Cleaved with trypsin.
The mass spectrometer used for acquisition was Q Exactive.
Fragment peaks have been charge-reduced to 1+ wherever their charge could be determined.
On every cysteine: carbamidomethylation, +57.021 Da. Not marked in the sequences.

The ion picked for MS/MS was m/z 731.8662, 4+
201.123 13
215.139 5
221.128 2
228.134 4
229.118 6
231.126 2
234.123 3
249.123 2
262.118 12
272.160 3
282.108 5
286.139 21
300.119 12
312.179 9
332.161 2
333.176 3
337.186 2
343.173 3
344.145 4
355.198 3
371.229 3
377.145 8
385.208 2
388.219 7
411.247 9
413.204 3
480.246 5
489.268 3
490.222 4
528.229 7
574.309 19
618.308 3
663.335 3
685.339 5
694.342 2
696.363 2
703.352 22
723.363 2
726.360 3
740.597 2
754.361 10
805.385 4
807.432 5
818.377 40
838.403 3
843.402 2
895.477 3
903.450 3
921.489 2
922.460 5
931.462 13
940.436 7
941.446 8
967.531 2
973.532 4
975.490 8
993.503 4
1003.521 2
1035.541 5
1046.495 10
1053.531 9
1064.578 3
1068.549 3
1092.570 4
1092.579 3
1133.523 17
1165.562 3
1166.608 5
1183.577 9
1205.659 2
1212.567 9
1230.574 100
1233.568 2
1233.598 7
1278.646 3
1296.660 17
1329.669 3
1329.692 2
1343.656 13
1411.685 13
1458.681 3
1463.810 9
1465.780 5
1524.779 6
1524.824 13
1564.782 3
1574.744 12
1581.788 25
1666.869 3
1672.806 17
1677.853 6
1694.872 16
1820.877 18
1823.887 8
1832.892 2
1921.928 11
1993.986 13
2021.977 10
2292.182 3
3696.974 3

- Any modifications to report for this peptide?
  No modifications to list.

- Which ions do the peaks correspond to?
  201.123 -> internal LD-28; 228.134 -> internal IN; 229.118 -> internal LD; 234.123 -> internal NF-28; 262.118 -> internal NF; 282.108 -> internal PSD-18; 286.139 -> b3; 300.119 -> internal PSD; 312.179 -> y2; 343.173 -> y5-18(2+); 344.145 -> internal DID; 377.145 -> internal NFD; 411.247 -> y3; 413.204 -> internal DLPS; 528.229 -> internal PSDID; 574.309 -> y4; 663.335 -> y11-18(2+); 685.339 -> y5-18; 703.352 -> y5; 818.377 -> y6; 931.462 -> y7; 975.490 -> b9-18; 993.503 -> b9; 1046.495 -> y8; 1064.578 -> a10; 1092.570 -> b10; 1133.523 -> y9; 1205.659 -> b11; 1212.567 -> y10-18; 1230.574 -> y10; 1343.656 -> y11; 1458.681 -> y12; 1564.782 -> b14-17; 1581.788 -> b14; 1666.869 -> a15; 1677.853 -> b15-17; 1694.872 -> b15; 1832.892 -> y15; 1993.986 -> b18

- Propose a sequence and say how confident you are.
  GLDIDDVKHVINFDLPSDIDEYVHR
Posterior probability: 0.99

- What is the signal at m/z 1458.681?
  The peak at m/z 1458.681 comes from y12, that is, the last 12 residues (DLPSDIDEYVHR), charge 1+.

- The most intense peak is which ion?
  That peak, m/z 1230.574, is y10: the last 10 residues (PSDIDEYVHR), charge 1+.

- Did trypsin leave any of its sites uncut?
  Total missed: 1 (after K8).

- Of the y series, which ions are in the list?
  y2, y3, y4, y5, y6, y7, y8, y9, y10, y11, y12 and y15.